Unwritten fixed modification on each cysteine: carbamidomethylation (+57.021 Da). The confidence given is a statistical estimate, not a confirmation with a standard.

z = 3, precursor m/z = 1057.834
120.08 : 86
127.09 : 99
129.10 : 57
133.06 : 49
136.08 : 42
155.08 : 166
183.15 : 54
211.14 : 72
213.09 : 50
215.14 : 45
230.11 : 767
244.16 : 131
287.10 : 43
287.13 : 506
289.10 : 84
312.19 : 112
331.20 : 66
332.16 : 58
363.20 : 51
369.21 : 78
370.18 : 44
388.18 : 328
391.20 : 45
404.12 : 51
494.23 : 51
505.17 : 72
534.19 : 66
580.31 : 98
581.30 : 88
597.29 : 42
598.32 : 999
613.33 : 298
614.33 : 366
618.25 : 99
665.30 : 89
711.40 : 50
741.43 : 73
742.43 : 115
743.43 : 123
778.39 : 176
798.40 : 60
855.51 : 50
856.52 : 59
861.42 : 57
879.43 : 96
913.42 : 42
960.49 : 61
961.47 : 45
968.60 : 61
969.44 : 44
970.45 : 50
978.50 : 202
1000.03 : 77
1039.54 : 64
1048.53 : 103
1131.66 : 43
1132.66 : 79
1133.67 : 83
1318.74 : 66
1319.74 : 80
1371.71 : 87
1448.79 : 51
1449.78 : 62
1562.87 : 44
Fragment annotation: 133.06 y1; 230.11 y2; 287.13 y3; 388.18 y4; 598.32 y6; 711.40 y7; 494.23 b5; 665.30 b7; 778.39 b8; 879.43 b9; 978.50 b10; 213.09 y2-NH3; 580.31 y6-H2O; 581.30 y6-NH3; 861.42 b9-H2O; 960.49 b10-H2O; 961.47 b10-NH3; 913.42 b19-H2O 2+; 970.45 b20-NH3 2+; 127.09 internal GP-CO; 155.08 internal GP; 183.15 internal IP-CO; 211.14 internal IP; 215.14 internal IT; 289.10 internal CQ; 312.19 internal PLT; 369.21 internal PLTG; 404.12 internal DCQ; 505.17 internal TDCQ; 120.08 immonium F
Proposed sequence: HAGDLGNITVGDDGTATFTITDCQIPLTGPN, probable, 90%
Molecular formula: C134H211N37O50S; Monoisotopic mass: 3170.4826 Da; Bonds covered: 11 of 30; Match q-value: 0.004; Source protein: Superoxide dismutase [Cu-Zn] 1 (CSD1, P24704); Location: 79-109; Species: Arabidopsis thaliana; Termini: one end was not made by the enzyme; Residues whose order the peaks leave open: H1-L5, G6-N7, G11-Q24, P26-L27

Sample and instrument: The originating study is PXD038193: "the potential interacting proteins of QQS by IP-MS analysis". organism=Arabidopsis thaliana. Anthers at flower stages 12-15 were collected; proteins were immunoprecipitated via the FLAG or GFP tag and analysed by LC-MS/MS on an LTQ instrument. The sample: material: anthers; time: flower stage 12-15; genotype: QQS overexpression (35S:QQS-Flag); extract: anti-FLAG immunoprecipitation. The peptides come from proteins digested with trypsin. The fragmentation method was HCD, and the measurements were made on LTQ.